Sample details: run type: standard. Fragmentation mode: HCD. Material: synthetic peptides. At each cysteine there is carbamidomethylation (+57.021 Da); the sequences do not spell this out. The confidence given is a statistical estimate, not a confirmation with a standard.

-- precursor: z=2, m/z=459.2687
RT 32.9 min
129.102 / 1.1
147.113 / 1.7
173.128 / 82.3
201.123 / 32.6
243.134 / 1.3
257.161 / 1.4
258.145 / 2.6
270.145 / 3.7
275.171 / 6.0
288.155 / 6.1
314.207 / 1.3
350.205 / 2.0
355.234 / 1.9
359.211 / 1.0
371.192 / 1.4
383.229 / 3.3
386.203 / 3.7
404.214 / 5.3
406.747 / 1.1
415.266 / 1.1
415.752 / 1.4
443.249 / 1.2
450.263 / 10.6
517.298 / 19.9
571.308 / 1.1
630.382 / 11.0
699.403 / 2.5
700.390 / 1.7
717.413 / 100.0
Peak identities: 147.11 is y1 +K, 275.17 is y2 +Q, 404.21 is y3 +E, 517.30 is y4 +L, 630.38 is y5 +I, 717.41 is y6 +S, 359.21 is y6²⁺, 415.75 is y7²⁺ +L, 201.12 is b2 +SL, 288.16 is b3 +S, 129.10 is y1-H2O, 257.16 is y2-H2O, 258.15 is y2-NH3, 386.20 is y3-H2O, 699.40 is y6-H2O, 700.39 is y6-NH3, 350.21 is y6-H2O²⁺, 406.75 is y7-H2O²⁺, 270.15 is b3-H2O, 383.23 is b4-H2O, 173.13 is a2, 450.26 is precursor-H2O²⁺, 243.13 is int LE, 314.21 is int LSI, 371.19 is int LEQ, 443.25 is int SILE
Sequence: SLSILEQK (prob. 99%)
Modified residues: none
Error: -0.1 ppm
Matched intensity: 99%
Bond coverage: 7 of 7
Order taken from the database: none